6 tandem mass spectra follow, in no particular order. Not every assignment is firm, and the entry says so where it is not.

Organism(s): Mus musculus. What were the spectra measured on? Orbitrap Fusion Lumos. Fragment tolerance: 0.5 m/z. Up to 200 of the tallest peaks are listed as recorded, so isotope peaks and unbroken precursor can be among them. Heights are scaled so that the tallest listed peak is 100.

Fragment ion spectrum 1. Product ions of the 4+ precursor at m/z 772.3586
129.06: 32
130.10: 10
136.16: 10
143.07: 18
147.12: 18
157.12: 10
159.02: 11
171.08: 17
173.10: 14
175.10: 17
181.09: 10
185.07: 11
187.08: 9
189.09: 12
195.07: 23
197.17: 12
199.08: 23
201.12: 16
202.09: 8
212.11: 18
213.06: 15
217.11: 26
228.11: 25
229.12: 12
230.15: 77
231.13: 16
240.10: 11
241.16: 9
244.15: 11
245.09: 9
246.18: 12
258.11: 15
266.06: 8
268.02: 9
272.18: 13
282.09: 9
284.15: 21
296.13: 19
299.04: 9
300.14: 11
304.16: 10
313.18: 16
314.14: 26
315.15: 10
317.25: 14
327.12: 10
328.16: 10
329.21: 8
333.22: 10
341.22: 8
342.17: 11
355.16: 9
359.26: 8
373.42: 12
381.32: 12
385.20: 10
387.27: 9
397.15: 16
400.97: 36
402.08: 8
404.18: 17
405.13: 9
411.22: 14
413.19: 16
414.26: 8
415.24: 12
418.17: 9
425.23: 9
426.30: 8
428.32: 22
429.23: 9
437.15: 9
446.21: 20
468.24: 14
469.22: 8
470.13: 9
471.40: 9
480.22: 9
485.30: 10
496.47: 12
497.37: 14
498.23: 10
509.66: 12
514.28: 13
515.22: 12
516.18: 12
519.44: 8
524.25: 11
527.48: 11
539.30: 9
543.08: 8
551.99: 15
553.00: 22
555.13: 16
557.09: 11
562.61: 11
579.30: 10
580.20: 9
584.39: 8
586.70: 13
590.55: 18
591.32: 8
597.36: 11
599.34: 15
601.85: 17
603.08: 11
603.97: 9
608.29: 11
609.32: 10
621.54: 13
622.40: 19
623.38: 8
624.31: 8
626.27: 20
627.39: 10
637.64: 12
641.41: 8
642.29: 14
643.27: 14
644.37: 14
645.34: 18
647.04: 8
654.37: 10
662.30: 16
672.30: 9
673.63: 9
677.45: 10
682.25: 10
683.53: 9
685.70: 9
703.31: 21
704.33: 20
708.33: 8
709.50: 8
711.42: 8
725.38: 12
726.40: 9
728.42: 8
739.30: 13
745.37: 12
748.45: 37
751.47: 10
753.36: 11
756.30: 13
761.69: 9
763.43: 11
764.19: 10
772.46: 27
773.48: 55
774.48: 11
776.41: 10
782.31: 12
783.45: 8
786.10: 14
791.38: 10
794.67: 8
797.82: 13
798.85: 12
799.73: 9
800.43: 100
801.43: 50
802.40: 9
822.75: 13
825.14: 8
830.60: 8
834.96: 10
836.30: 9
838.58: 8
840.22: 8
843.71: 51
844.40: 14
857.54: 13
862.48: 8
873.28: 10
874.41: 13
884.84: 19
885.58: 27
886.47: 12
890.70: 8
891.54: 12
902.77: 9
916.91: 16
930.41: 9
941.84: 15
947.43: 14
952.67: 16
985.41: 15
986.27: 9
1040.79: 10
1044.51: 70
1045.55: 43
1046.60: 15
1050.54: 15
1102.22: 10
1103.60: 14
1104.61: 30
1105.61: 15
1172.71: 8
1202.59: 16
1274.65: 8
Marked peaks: 147.12 [y1 +K], 246.18 [y2 +V], 333.22 [y3 +S], 404.18 [y4 +A], 519.44 [y5 +D], 703.31 [y7 +PS], 800.43 [y8 +P], 400.97 [y8^2+], 947.43 [y9 +F], 1044.51 [y10 +P], 1172.71 [y11 +K], 751.47 [y14^2+ +EVT], 843.71 [y16^2+ +PS], 230.15 [b2 +TQ], 317.25 [b3 +S], 446.21 [b4 +E], 662.30 [b6 +SE], 129.06 [y1-H2O], 212.11 [b2-H2O], 300.14 [b3-NH3], 801.43 [y8 iso1], 1045.55 [y10 iso1]
Leading candidate: TQSESETQESLT(+79.97)PSEVTKPFPPSDASVK
P(correct): 75%
Also possible: TQSESETQES(+79.97)LTPSEVTKPFPPSDASVK [10%]; TQSESETQESLTPS(+79.97)EVTKPFPPSDASVK [10%]
Too few site-determining ions to place the modification firmly.

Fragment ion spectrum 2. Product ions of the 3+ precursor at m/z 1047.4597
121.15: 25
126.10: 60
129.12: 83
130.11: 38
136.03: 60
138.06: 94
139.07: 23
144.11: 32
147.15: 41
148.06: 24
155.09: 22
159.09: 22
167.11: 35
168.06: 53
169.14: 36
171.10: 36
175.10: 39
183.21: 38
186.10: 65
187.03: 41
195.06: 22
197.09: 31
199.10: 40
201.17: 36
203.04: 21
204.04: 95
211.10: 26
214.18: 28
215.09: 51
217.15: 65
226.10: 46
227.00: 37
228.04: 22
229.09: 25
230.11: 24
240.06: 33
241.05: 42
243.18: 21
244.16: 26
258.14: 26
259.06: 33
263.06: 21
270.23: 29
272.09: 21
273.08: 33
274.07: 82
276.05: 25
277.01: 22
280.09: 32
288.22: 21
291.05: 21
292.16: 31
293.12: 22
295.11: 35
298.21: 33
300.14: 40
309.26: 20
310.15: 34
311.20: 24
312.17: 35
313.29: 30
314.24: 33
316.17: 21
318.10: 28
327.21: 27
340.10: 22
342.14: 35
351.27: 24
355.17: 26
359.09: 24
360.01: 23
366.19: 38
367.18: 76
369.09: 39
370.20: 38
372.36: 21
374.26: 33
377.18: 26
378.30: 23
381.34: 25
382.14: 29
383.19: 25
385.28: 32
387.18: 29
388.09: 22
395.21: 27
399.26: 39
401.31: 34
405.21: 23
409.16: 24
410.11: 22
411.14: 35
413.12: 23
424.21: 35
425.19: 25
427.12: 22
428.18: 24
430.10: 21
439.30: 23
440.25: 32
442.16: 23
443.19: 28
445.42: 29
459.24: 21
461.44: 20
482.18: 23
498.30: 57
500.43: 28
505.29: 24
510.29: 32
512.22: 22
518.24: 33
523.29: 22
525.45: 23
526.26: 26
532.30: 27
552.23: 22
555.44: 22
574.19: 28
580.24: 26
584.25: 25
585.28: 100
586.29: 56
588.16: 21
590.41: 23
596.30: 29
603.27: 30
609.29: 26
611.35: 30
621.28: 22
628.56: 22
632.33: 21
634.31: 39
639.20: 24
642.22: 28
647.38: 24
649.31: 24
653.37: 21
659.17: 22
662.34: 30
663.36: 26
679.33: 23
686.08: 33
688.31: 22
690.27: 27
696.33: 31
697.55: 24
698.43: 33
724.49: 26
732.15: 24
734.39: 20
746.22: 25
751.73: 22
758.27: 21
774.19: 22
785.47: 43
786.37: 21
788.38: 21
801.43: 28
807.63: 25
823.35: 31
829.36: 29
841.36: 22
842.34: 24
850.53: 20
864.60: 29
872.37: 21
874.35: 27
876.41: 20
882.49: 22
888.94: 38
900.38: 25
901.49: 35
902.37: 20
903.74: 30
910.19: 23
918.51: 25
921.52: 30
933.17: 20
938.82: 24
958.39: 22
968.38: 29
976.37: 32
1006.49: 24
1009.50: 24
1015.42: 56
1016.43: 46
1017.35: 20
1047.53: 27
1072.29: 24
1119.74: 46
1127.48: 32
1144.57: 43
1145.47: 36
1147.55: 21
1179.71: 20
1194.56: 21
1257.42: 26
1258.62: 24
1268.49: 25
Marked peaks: -
Leading candidate: no reliable match

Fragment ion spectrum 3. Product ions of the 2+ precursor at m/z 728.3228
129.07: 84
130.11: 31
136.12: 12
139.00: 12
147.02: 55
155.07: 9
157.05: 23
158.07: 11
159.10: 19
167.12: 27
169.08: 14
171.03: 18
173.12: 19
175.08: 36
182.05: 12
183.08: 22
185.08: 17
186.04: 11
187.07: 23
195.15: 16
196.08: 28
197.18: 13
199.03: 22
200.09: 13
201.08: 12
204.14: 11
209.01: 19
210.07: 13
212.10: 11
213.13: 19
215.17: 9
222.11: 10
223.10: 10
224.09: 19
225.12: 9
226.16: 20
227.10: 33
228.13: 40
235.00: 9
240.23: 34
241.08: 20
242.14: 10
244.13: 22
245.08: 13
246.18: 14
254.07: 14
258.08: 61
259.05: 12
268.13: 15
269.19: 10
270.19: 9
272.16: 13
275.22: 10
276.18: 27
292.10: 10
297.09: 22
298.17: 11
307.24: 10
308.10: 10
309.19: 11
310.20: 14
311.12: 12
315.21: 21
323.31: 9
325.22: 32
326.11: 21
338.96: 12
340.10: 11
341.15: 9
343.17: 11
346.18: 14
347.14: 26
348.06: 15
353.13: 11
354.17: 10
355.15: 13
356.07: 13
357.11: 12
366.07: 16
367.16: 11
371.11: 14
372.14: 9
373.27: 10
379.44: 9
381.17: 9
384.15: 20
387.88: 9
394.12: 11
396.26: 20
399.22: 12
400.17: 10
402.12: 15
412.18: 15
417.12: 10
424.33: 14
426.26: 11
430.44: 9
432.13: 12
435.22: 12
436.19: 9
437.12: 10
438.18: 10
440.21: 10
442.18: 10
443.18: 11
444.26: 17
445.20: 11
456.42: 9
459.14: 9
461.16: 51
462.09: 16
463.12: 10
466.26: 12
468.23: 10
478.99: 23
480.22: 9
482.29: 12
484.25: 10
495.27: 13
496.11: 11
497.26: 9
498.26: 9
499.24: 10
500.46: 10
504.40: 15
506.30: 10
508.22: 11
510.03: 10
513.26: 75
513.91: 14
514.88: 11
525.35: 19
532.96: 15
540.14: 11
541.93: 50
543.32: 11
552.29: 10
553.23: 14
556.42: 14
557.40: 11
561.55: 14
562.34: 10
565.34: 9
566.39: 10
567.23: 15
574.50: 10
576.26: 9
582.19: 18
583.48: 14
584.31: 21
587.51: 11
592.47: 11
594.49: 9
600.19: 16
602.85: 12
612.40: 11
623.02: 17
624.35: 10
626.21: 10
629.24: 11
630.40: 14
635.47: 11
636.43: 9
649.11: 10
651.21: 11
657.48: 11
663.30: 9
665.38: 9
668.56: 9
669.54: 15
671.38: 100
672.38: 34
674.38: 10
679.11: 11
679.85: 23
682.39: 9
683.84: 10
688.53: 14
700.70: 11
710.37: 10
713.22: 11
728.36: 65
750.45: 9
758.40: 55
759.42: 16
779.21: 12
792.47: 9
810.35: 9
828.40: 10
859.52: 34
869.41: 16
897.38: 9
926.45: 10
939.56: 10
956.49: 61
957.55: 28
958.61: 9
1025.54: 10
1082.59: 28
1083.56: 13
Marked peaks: 347.14 [y3 +AEK], 461.16 [y4 +N], 671.38 [y6 +PI], 758.40 [y7 +S], 859.52 [y8 +T], 956.49 [y9 +P], 175.08 [b2 +SS], 129.07 [y1-H2O], 1025.54 [y10-H3PO4], 513.26 [y10-H3PO4^2+], 157.05 [b2-H2O], 258.08 [b3-H2O], 402.12 [b5-H3PO4], 499.24 [b6-H3PO4], 147.02 [y1 or a2], 276.18 [y2 or b3], 1082.59 [y11-H3PO4 or b12-H3PO4], 462.09 [y4 iso1], 672.38 [y6 iso1], 759.42 [y7 iso1], 957.55 [y9 iso1]
Leading candidate: SSTGS(+79.97)PTSPINAEK
P(correct): 99%
Also possible: none
Formula: C56H95N16O27P
Theoretical neutral mass: 1454.6290 Da
Share of listed intensity explained: 26%

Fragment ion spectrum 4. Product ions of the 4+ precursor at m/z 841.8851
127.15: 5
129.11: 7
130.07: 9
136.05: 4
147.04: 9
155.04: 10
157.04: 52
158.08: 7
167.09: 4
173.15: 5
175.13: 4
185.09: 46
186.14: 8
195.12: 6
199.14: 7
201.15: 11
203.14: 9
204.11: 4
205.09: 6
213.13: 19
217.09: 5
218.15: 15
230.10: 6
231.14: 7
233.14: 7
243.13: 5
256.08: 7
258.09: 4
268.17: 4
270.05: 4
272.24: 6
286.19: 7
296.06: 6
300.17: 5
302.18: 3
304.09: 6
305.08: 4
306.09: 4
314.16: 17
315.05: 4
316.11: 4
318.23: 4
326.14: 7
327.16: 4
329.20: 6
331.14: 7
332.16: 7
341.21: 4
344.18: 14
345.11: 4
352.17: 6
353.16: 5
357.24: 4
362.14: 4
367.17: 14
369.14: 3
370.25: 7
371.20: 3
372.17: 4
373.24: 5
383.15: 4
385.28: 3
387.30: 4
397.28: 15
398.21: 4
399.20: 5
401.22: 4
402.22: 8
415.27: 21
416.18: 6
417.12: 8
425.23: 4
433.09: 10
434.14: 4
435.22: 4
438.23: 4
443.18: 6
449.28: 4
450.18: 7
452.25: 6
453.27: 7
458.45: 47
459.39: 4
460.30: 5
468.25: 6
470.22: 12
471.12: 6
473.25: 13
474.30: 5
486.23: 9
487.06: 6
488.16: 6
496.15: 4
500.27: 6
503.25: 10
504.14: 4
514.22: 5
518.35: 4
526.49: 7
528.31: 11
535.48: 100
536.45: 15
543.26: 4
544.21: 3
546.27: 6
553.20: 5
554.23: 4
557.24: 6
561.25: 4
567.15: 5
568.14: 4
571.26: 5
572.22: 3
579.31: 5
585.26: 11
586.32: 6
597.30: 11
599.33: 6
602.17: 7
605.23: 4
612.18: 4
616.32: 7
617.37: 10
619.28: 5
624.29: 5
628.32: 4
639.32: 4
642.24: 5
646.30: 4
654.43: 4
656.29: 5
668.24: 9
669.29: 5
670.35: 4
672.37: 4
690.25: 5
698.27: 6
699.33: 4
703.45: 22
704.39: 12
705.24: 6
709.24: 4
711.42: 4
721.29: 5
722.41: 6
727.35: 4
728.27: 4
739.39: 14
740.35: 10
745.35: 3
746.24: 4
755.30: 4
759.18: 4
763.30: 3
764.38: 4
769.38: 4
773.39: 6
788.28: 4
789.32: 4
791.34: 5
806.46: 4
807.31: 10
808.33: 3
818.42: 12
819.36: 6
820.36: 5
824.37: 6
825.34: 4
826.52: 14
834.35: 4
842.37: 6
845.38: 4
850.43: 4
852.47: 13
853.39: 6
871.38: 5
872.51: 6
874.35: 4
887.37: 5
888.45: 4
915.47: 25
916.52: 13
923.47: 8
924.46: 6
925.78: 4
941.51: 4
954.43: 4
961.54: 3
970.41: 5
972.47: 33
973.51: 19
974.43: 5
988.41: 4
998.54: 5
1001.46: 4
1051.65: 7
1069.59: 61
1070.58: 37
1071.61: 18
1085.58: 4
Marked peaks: 147.04 [y1 +K], 218.15 [y2 +A], 402.22 [y4 +AL], 473.25 [y5 +A], 703.45 [y7 +TE], 818.42 [y8 +D], 915.47 [y9 +P], 458.45 [y9^2+], 972.47 [y10 +G], 1069.59 [y11 +P], 535.48 [y11^2+], 185.09 [b2 +AL], 314.16 [b3 +E], 415.27 [b4 +T], 546.27 [b5 +M], 617.37 [b6 +A], 874.35 [b8 +EQ], 130.07 [y1-NH3], 201.15 [y2-NH3], 397.28 [b4-H2O], 528.31 [b5-H2O], 157.04 [a2], 398.21 [b4-H2O iso1], 416.18 [b4 iso1], 474.30 [y5 iso1], 704.39 [y7 iso1], 819.36 [y8 iso1], 916.52 [y9 iso1], 973.51 [y10 iso1], 1070.58 [y11 iso1]
Leading candidate: ALETMAEQTTDVVHS(+79.97)PSTDTTPGPDTEAALAK
P(correct): 35%
Also possible: ALETMAEQTTDVVHSPSTDTT(+79.97)PGPDTEAALAK [20%]; ALETMAEQTTDVVHSPS(+79.97)TDTTPGPDTEAALAK [10%]; ALETMAEQTT(+79.97)DVVHSPSTDTTPGPDTEAALAK [10%]
Too few site-determining ions to place the modification firmly.

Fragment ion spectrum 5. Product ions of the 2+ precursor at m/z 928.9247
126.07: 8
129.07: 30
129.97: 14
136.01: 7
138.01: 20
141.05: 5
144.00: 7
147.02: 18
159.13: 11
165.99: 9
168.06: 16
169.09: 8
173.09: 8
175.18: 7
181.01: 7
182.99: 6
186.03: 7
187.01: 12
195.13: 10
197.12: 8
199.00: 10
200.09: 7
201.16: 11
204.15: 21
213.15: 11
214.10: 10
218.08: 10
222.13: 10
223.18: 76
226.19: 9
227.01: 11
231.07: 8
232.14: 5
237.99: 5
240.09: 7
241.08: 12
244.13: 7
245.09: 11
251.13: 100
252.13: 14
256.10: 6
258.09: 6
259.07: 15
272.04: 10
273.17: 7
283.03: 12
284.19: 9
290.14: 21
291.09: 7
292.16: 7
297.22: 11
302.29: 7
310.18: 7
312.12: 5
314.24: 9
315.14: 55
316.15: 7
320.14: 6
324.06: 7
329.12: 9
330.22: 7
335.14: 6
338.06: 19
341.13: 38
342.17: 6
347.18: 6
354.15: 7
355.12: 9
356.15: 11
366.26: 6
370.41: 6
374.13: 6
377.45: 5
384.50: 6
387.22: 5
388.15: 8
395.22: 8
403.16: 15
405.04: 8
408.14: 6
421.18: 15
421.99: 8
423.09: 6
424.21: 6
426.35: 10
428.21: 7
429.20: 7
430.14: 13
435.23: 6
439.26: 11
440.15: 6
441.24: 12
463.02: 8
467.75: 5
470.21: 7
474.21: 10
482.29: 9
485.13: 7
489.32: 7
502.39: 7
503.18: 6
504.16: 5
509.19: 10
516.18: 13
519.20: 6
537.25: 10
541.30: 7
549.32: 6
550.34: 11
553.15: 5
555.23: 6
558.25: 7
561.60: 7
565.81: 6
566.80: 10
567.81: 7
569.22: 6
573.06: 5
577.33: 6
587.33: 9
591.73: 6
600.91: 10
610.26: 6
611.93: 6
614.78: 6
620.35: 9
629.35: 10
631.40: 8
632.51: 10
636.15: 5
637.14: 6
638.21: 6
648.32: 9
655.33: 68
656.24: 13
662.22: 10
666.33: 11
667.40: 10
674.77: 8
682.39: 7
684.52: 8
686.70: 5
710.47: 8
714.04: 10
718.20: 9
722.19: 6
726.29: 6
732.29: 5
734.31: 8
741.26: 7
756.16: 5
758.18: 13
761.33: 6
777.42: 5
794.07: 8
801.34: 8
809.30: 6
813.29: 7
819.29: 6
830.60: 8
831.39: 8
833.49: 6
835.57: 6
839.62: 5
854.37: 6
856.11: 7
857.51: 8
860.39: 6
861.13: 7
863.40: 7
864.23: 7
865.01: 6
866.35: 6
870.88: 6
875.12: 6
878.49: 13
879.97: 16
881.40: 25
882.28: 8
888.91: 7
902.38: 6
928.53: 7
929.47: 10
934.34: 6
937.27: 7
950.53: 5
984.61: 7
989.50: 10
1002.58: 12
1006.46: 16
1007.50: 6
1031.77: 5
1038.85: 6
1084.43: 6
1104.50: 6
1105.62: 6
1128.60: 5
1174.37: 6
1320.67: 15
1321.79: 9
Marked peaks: 147.02 [y1 +K], 218.08 [y2 +A], 315.14 [y3 +P], 430.14 [y4 +D], 558.25 [y5 +Q], 655.33 [y6 +P], 881.40 [y8 +PE], 441.24 [y8^2+], 251.13 [b2 +HL], 338.06 [b3 +S], 439.26 [b4 +T], 809.30 [b8], 129.07 [y1-H2O], 297.22 [y3-H2O], 863.40 [y8-H2O], 1320.67 [y13-H3PO4], 320.14 [b3-H2O], 421.18 [b4-H2O], 1104.50 [b11-H3PO4], 223.18 [a2], 310.18 [a3], 682.39 [a7], 879.97 [precursor-H3PO4^2+], 656.24 [y6 iso1], 882.28 [y8 iso1], 1321.79 [y13-H3PO4 iso1]
Leading candidate: HLSTPSSVS(+79.97)PEPQDPAK
P(correct): 85%
Also possible: HLSTPSS(+79.97)VSPEPQDPAK [5%]
Too few site-determining ions to place the modification firmly.
Formula: C76H122N21O31P
Theoretical neutral mass: 1855.8353 Da
Share of listed intensity explained: 29%

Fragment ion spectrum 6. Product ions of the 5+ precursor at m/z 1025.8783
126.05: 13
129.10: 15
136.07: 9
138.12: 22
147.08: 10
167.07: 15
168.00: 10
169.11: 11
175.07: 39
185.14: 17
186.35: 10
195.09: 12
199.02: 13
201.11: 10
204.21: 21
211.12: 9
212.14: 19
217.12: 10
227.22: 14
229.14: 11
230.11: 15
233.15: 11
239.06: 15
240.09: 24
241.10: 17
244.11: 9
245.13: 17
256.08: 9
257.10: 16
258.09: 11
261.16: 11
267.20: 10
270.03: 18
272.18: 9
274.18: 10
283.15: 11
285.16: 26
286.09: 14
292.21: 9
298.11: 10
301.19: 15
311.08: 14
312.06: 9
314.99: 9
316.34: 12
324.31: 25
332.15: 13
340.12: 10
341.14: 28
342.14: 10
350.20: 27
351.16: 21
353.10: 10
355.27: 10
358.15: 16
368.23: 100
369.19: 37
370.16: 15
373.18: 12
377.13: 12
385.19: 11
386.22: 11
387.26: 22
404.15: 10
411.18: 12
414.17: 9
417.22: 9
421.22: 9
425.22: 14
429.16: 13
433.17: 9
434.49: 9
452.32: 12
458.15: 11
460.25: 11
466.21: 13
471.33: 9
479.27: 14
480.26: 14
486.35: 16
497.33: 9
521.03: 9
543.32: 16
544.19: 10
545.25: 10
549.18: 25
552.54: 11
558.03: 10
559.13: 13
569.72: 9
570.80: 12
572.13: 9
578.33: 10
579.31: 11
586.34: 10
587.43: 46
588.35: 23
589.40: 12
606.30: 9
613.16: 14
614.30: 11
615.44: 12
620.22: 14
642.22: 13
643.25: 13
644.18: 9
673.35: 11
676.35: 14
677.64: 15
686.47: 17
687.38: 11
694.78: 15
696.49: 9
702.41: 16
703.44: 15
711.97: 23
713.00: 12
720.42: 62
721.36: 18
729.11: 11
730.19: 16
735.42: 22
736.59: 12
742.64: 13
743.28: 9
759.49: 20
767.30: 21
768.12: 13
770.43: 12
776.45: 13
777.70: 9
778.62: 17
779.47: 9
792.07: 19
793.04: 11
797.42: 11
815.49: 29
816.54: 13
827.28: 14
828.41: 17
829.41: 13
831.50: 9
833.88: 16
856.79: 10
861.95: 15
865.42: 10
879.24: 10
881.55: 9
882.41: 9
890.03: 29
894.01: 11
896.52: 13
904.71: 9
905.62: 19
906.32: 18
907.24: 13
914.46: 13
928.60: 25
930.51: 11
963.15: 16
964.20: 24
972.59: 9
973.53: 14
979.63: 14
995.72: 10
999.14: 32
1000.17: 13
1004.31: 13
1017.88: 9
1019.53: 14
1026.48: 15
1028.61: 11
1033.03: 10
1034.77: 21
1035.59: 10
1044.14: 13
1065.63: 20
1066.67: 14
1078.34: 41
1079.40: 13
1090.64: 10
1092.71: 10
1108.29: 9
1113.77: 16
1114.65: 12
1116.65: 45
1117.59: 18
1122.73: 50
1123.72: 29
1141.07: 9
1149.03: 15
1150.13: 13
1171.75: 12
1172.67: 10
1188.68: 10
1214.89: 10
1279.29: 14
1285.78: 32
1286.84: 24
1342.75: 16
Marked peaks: 175.07 [y1 +R], 274.18 [y2 +V], 387.26 [y3 +L], 486.35 [y4 +V], 587.43 [y5 +T], 702.41 [y6 +D], 815.49 [y7 +I], 928.60 [y8 +L], 1065.63 [y9 +H], 1122.73 [y10 +G], 1285.78 [y11 +Y], 999.14 [y17^2+], 1078.34 [y19^2+ +SA], 1279.29 [y23^2+], 285.16 [b2 +RK], 466.21 [b3 +T(+79.97)], 759.49 [b6 +PPV], 1116.65 [b30^3+], 267.20 [b2-H2O], 368.23 [b3-H3PO4], 828.41 [b7-H3PO4], 129.10 [a1], 136.07 [immonium Y], 588.35 [y5 iso1], 816.54 [y7 iso1], 1066.67 [y9 iso1], 1123.72 [y10 iso1], 1286.84 [y11 iso1]
Leading candidate: RKT(+79.97)PPVS(+79.97)PDSEDIASSLDEQQQEMAASAAFIDQHYGHLIDTVLVR
P(correct): 90%
Also possible: RKT(+79.97)PPVSPDS(+79.97)EDIASSLDEQQQEMAASAAFIDQHYGHLIDTVLVR [10%]
Too few site-determining ions to place the modification firmly.
Formula: C214H340N60O80P2S
Theoretical neutral mass: 5124.3577 Da
Share of listed intensity explained: 24%